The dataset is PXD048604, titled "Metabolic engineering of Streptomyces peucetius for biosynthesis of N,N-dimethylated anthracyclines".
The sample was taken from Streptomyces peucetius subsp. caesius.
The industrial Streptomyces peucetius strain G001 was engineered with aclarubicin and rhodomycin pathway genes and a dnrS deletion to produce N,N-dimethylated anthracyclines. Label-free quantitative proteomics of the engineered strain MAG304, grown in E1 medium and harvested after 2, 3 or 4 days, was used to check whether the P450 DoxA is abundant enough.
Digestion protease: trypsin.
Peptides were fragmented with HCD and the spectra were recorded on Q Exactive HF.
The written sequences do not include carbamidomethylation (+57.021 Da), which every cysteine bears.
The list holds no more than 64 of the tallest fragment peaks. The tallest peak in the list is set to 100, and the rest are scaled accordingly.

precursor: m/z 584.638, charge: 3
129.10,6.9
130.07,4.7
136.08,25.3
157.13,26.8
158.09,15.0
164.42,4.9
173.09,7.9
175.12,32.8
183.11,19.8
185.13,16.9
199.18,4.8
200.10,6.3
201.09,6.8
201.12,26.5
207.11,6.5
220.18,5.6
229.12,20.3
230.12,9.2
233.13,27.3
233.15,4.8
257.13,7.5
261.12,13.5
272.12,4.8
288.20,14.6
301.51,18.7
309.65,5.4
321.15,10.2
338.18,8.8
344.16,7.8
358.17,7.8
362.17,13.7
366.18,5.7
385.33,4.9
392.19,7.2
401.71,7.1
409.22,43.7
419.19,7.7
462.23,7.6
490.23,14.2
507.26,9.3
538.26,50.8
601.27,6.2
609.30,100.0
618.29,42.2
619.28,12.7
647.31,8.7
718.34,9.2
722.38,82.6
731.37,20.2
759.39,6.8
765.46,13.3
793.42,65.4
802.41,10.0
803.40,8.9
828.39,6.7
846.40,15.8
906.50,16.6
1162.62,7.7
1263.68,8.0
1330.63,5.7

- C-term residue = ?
  Arginine, R.

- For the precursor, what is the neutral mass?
  Using (m/z − 1.00728) × 3, the mass is 1750.892 Da.

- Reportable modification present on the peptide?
  No, there is none to report.

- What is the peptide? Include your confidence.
  1. LDPYTGAQLALAEAYR (99%)

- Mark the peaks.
  y5 609.30, y6 722.38, y7 793.42, y4 538.26, y3 409.22, int. PYTGAQ 618.29, y1 175.12, int. LA-CO 157.13, a2 201.12, immonium Y 136.08, b2 229.12, int. LA 185.13, y8 906.50, b8 846.40, y1-NH3 158.09, int. PYTGA 490.23, int. PYT 362.17, y4-NH3(2+) 261.12, y2-NH3 321.15, b7 718.34, y2 338.18, b6 647.31, y12 1263.68, int. AE-CO 173.09, int. PYT-H2O 344.16, int. TGAQ 358.17, y11 1162.62, int. GAQ 257.13, y3-NH3 392.19, int. AE 201.09, b8-H2O 828.39, int. AQ 200.10, int. AEA 272.12

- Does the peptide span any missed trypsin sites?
  No, none.

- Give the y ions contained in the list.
  y1, y2, y3, y4, y5, y6, y7, y8, y11 and y12.

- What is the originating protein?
  Phosphoribosylformylglycinamidine synthase subunit PurL (purL, A0ABY6I7X6), residues 481 to 496.

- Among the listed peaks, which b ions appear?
  b2, b6, b7 and b8.